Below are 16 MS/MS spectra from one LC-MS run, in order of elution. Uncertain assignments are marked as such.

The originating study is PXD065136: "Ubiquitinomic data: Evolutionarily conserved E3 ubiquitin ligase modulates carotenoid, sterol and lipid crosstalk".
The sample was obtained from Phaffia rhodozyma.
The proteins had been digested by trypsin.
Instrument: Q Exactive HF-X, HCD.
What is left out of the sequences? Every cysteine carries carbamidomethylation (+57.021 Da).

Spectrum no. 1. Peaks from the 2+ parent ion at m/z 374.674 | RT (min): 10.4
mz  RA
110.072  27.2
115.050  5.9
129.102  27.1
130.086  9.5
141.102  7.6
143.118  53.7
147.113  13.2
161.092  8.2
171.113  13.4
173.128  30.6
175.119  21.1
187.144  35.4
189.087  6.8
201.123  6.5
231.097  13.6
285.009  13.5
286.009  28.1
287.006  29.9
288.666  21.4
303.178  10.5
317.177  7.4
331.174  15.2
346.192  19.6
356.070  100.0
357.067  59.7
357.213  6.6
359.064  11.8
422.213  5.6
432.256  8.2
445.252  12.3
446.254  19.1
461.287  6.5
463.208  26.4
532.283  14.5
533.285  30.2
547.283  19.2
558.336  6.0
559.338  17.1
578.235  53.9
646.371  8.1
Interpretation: GLDCAGR, probability 95%
Matched intensity: 22%
Protein: Adenylosuccinate synthetase (A0A0F7SNP7)
Organism: Phaffia rhodozyma
Residues the ladder does not order: G1-L2, A5-G6
Labelled peaks: a2 143.12 | b2 171.11 | y1 175.12 | y3 303.18 | y4 463.21 | y5 578.24

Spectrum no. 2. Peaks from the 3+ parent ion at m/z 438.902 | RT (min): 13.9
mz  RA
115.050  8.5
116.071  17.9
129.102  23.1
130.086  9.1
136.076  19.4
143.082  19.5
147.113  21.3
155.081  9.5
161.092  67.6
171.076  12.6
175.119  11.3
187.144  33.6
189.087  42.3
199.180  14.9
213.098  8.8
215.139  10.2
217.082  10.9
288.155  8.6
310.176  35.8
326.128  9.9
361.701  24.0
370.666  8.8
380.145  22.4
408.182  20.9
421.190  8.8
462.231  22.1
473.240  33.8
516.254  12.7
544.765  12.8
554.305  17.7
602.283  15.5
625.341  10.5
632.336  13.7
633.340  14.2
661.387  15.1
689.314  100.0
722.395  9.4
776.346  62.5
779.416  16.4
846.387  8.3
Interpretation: LLK[+114.0429]YDHQQR, probability 90%
Matched intensity: 8%
Protein: Casein kinase II subunit alpha (A0A0F7SWJ4)
Organism: Phaffia rhodozyma
Residues the ladder does not order: Y4-Q8
Labelled peaks: Y immonium 136.08 | y1 175.12 | a2 199.18 | y7 2+ 544.77 | y6 846.39

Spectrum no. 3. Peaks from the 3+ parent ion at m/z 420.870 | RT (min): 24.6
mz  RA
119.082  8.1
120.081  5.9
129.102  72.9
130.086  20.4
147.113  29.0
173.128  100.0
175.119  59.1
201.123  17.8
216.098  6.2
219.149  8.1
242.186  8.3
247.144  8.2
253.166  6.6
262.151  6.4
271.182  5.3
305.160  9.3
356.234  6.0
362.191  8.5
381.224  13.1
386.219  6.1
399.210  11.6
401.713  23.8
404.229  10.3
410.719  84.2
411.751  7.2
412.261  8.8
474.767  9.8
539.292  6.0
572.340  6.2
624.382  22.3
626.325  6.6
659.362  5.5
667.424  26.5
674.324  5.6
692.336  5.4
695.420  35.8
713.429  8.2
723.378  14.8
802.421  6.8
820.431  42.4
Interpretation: TQNEEFIHSR, probability 90%
Matched intensity: 12%
Protein: Predicted signal transduction protein (A0A0F7SEY5)
Organism: Phaffia rhodozyma
Residues the ladder does not order: T1-E5, F6-I7
Labelled peaks: F immonium 120.08 | y1 175.12 | y2 262.15 | y3 399.21 | y5 659.36
Probably mixed in: SLIKPPSSAPHK/3 at m/z 421.25, with y1 147.11 | b2 201.12 | y3 381.22 | y5 539.29 | y6 626.33 | y7 723.38 | y8 820.43

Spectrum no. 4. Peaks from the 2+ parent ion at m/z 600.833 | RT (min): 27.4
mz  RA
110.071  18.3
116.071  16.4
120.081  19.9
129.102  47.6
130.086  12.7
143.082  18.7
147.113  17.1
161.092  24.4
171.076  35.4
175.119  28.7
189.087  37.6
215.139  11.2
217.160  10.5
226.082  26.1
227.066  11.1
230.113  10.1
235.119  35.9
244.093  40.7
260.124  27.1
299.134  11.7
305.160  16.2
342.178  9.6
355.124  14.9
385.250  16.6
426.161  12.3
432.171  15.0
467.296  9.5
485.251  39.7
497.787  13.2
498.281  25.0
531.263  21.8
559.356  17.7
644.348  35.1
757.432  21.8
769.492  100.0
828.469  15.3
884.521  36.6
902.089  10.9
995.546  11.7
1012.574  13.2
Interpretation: STQDPINGLKK, probability 99%
Matched intensity: 53%
Protein: Pyruvate dehydrogenase E1 component subunit alpha (A0A0F7SLV6)
Organism: Phaffia rhodozyma
Residues the ladder does not order: S1-T2, P5-I6, N7-K10
Labelled peaks: y1-H2O 129.10 | y1-NH3 130.09 | y1 147.11 | a2 161.09 | b2-H2O 171.08 | b2 189.09 | internal-TQ 230.11 | internal-QD 244.09 | b3-H2O 299.13 | y7 2+ 385.25 | b4 432.17 | y9-H2O 2+ 497.79 | y9-NH3 2+ 498.28 | y5 559.36 | y7 769.49 | y8 884.52 | y9-NH3 995.55 | y9 1012.57

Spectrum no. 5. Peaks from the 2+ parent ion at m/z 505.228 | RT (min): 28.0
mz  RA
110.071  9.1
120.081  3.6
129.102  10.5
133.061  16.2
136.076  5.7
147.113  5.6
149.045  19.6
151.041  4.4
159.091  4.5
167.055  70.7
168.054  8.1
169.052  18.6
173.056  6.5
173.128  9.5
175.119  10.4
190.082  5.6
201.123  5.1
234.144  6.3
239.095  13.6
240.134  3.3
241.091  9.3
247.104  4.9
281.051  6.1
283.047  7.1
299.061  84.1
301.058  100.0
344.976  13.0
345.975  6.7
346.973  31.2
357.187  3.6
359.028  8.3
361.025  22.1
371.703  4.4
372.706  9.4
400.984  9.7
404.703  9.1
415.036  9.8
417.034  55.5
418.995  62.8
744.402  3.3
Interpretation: GGK[+114.0429]GWYGGN, probability 90%
Matched intensity: 7%
Protein: Chitin synthase export chaperone (A0A0F7SHK1)
Organism: Phaffia rhodozyma
Residues the ladder does not order: G1-K3, G4-Y6
Labelled peaks: y1 133.06 | Y immonium 136.08 | W immonium 159.09 | y2-NH3 173.06 | y2 190.08 | y3 247.10 | b3 357.19

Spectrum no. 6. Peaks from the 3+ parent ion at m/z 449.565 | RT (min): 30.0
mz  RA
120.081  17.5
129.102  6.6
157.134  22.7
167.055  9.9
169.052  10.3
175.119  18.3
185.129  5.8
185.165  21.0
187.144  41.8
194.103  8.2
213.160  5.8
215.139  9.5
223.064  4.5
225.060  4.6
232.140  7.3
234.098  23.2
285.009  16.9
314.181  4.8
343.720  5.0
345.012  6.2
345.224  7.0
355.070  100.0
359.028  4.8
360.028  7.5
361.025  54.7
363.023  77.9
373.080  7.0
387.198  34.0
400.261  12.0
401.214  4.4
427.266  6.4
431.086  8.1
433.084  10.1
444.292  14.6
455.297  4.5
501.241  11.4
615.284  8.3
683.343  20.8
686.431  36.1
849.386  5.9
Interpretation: ALK[+114.0429]ASFNNPDR, probability 99%
Matched intensity: 21%
Protein: UV excision repair protein RAD23 (A0A0F7SH83)
Organism: Phaffia rhodozyma
Residues the ladder does not order: A1-L2, S5-F6, P9-D10
Labelled peaks: F immonium 120.08 | a2 157.13 | y1 175.12 | b2 185.13 | y3 2+ 194.10 | y3 387.20 | internal-K[+114.0429]AS 401.21 | b3 427.27 | y4 501.24 | y5 615.28 | y7 849.39

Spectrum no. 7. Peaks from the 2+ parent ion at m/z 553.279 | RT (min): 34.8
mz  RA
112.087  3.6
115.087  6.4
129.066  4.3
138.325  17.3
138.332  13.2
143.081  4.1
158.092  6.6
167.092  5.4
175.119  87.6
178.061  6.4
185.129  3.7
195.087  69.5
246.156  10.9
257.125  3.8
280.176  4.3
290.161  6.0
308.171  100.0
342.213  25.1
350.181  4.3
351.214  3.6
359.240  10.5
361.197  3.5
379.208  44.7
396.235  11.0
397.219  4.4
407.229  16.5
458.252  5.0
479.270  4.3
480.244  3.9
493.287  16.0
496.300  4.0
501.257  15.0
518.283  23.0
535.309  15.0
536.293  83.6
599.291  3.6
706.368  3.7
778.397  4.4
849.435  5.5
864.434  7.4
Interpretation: GAQAEEIPYK, probability 90%
Matched intensity: 6%
Protein: Eukaryotic translation initiation factor 3 subunit B (PRT1, A0A0F7SQ31)
Organism: Phaffia rhodozyma
Residues the ladder does not order: G1-A2, E5-I7, P8-K10
Labelled peaks: b2 129.07 | b3 257.13 | y3 407.23 | y8-H2O 2+ 480.24 | y6 778.40 | y7 849.44

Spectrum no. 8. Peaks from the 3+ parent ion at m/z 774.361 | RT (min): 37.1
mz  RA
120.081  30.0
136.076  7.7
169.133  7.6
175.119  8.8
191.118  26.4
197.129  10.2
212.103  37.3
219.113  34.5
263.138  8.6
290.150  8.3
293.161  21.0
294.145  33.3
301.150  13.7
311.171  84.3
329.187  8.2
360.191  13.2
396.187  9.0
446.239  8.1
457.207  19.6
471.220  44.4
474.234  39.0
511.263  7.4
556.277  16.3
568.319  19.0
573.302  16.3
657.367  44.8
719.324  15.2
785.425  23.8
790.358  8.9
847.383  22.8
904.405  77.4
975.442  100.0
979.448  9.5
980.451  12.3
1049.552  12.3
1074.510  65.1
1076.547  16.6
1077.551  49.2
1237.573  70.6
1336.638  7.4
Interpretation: FAASNTGLSADEDEQGAPNGK[+114.0429]K, probability 35% / FAASNTGLSADEDEQGAPNGKK[+114.0429], probability 25%
Labelled peaks for the first candidate: F immonium 120.08 | a2 191.12 | b2 219.11 | b3 290.15 | y5 2+ 329.19 | y5 657.37 | y7 785.43
Probably mixed in: NPVYVAGGAAQNACR/2 at m/z 774.37, with y1 175.12 | b2 212.10 | b3 311.17 | b4 474.23 | b5 573.30 | y6 719.32 | y7 790.36 | y8 847.38 | y9 904.41 | y10 975.44 | y11 1074.51 | y12 1237.57 | y13 1336.64

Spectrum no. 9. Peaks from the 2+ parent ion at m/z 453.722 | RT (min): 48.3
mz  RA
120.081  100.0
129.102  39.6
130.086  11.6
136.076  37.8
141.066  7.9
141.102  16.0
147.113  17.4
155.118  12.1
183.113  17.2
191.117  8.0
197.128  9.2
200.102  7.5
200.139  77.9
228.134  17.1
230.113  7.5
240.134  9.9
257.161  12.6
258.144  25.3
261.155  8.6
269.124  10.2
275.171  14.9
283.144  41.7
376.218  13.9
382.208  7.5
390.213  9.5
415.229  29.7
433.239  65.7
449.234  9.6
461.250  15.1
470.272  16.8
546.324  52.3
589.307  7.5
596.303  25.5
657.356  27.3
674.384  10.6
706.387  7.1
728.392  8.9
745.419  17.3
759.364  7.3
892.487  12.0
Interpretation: FYFSTNK, probability 99%
Matched intensity: 35%
Protein: Prolyl endopeptidase (A0A0F7SJ18)
Organism: Phaffia rhodozyma
Residues the ladder does not order: S4-T5
Labelled peaks: F immonium 120.08 | y1-H2O 129.10 | y1-NH3 130.09 | Y immonium 136.08 | y1 147.11 | y2 261.16 | a2 283.14 | y4 449.23 | y5 596.30 | y6 759.36

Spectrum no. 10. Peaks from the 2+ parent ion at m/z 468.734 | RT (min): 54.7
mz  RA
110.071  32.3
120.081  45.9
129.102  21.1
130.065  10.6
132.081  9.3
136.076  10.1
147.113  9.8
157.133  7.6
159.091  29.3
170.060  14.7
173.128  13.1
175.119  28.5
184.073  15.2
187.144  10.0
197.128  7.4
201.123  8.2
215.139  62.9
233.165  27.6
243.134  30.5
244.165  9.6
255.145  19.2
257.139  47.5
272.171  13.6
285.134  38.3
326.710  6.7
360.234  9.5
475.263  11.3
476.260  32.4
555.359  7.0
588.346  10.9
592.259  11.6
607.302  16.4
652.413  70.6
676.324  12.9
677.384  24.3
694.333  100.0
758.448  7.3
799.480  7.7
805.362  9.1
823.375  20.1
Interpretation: LESMGFPR, probability 99%
Matched intensity: 44%
Protein: UV excision repair protein RAD23 (A0A0F7SH83)
Organism: Phaffia rhodozyma
Residues the ladder does not order: G5-F6
Labelled peaks: F immonium 120.08 | y1 175.12 | a2 215.14 | b2 243.13 | y2-NH3 255.15 | y2 272.17 | y4 476.26 | y5 607.30 | y6-H2O 676.32 | y6 694.33 | y7-H2O 805.36 | y7 823.38

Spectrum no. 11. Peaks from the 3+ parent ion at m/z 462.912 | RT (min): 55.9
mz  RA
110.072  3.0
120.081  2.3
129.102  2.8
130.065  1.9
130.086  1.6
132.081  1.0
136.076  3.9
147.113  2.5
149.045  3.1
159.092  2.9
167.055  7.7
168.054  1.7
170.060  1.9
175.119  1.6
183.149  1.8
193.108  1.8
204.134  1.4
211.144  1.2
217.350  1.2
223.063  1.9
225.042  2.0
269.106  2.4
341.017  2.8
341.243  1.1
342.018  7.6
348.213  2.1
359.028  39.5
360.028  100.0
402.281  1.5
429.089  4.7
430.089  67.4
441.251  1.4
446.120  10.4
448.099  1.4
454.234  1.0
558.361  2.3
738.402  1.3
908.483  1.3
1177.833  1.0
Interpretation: HMPIYDDIVKR, probability 90%
Matched intensity: 5%
Protein: Adenosine kinase (A0A0F7SSE1)
Organism: Phaffia rhodozyma
Residues the ladder does not order: H1-M2, P3-I4, Y5-I8, V9-K10
Labelled peaks: H immonium 110.07 | Y immonium 136.08 | y1 175.12 | b2 269.11 | y3 402.28 | y7 908.48

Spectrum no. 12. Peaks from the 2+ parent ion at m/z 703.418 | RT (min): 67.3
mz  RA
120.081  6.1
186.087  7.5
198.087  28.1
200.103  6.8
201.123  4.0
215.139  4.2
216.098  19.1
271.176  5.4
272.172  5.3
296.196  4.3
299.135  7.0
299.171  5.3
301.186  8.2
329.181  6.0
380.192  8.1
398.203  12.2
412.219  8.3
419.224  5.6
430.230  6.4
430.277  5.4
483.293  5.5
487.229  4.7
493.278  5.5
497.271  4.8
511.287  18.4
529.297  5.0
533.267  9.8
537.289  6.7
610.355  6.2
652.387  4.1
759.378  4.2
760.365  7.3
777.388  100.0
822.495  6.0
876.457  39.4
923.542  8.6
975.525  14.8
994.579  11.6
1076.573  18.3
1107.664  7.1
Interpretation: AGAVLATGILHAGVR, probability 90%
Matched intensity: 13%
Protein: 26S proteasome regulatory subunit RPN1 (A0A0F7SQA7)
Organism: Phaffia rhodozyma
Residues the ladder does not order: A1-A3, G8-I9, L10-R15
Labelled peaks: b3 200.10 | a4 271.18 | b4 299.17 | b6 483.29 | y6 652.39 | y8 822.50 | y9 923.54 | y10 994.58 | y11 1107.66
Probably mixed in: GSALTVVPFNQGSK/2 at m/z 702.88, with b3 216.10 | b4 329.18 | y4 419.22 | b5 430.23 | b6 529.30 | y5 533.27 | y7 777.39 | y8 876.46 | y9 975.53 | y10 1076.57

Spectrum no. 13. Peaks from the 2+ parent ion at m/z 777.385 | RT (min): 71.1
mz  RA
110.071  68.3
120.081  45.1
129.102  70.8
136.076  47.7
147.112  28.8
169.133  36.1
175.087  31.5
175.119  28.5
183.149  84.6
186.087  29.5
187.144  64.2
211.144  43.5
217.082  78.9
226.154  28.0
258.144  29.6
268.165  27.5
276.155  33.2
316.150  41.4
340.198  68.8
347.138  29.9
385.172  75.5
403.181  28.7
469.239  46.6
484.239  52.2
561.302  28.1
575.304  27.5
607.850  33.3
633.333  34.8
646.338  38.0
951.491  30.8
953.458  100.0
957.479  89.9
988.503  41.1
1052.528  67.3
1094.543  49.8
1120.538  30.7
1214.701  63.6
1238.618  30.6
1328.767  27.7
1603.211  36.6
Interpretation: TDVSVVSGYAGLEEK, probability 99%
Matched intensity: 41%
Protein: Heat shock protein (A0A0F7SR66)
Organism: Phaffia rhodozyma
Residues the ladder does not order: T1-D2, S7-Y9, G11-E13
Labelled peaks: y1-H2O 129.10 | Y immonium 136.08 | y1 147.11 | b2 217.08 | y2-H2O 258.14 | y2 276.16 | b3 316.15 | b4-H2O 385.17 | b4 403.18 | b5-H2O 484.24 | y5 575.30 | y6 646.34 | y9 953.46 | y10 1052.53 | y12 1238.62

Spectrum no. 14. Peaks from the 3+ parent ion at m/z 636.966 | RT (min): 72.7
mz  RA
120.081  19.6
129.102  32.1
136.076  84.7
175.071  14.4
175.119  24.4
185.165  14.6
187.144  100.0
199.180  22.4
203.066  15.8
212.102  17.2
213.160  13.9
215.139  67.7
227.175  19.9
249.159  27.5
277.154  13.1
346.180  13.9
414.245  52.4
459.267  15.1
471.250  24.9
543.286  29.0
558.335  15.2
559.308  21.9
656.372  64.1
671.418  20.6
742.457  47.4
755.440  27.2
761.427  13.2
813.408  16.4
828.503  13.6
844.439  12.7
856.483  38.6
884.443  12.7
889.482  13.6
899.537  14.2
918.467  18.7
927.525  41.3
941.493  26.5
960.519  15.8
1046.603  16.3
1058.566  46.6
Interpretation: SDYDPNAWAQAVK[+114.0429]SSR, probability 90%
Matched intensity: 16%
Protein: Zn(2)-C6 fungal-type DNA-binding domain (A0A0F7SNE2)
Organism: Phaffia rhodozyma
Residues the ladder does not order: S1-D2, Y3-W8, A11-S15
Labelled peaks: Y immonium 136.08 | a2 175.07 | y1 175.12 | b2 203.07 | y6 761.43 | y7 889.48 | y8 960.52
Probably mixed in: TIMATVLEPAAR/2 at m/z 636.85, with b2 215.14 | b3 346.18 | y4 414.25 | y5 543.29 | y6 656.37 | y7 755.44 | y8 856.48 | y9 927.53 | y10 1058.57

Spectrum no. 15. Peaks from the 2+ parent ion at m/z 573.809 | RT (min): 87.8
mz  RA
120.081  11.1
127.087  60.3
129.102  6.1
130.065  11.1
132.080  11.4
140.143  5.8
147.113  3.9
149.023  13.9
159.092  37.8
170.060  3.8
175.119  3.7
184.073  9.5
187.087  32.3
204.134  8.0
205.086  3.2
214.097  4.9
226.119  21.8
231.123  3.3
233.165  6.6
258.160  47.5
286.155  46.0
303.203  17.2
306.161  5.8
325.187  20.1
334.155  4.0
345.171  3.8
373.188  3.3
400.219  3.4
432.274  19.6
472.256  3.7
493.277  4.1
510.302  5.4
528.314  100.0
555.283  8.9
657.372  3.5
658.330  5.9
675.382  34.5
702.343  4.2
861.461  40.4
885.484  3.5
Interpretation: VWWFPQVGK, probability 99%
Matched intensity: 64%
Protein: D-arabinono-1,4-lactone oxidase (A0A0F7SXS5)
Organism: Phaffia rhodozyma
Residues the ladder does not order: V1-W2, P5-Q6
Labelled peaks: F immonium 120.08 | y1-H2O 129.10 | y1 147.11 | W immonium 159.09 | y2 204.13 | internal-PQ 226.12 | a2 258.16 | b2 286.16 | y3 303.20 | internal-WF-CO 306.16 | internal-PQV 325.19 | internal-WF 334.16 | internal-FPQ 373.19 | internal-FPQV 472.26 | y5 528.31 | y6 675.38 | y7 861.46

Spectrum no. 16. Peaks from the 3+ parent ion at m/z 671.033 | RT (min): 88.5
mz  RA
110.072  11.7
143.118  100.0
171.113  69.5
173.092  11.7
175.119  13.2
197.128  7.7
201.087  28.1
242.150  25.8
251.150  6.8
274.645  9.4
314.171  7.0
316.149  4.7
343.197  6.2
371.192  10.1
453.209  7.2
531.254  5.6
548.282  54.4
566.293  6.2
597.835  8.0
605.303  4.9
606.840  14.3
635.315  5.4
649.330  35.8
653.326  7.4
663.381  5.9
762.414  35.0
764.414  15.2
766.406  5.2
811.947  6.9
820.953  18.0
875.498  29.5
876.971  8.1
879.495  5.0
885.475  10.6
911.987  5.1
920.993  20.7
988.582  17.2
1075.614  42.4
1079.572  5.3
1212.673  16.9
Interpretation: GLAELSDLHSLLLTPFER, probability 99%
Matched intensity: 92%
Protein: Predicted GTP-binding protein MMR1 (A0A0F7SID2)
Organism: Phaffia rhodozyma
Residues the ladder does not order: G1-L2, S6-D7, P15-E17
Labelled peaks: H immonium 110.07 | a2 143.12 | b2 171.11 | internal-AE-CO 173.09 | y1 175.12 | internal-AE 201.09 | b3 242.15 | internal-LH 251.15 | y4 2+ 274.65 | internal-LAE 314.17 | internal-LSD 316.15 | a4 343.20 | b4 371.19 | internal-SDLH 453.21 | y4-NH3 531.25 | y4 548.28 | y10-H2O 2+ 597.84 | y10 2+ 606.84 | y5 649.33 | y11 2+ 663.38 | y6 762.41 | y13 2+ 764.41 | y14-H2O 2+ 811.95 | y14 2+ 820.95 | y7 875.50 | y15 2+ 885.48 | y16-H2O 2+ 911.99 | y16 2+ 920.99 | y8 988.58 | y9 1075.61 | y10 1212.67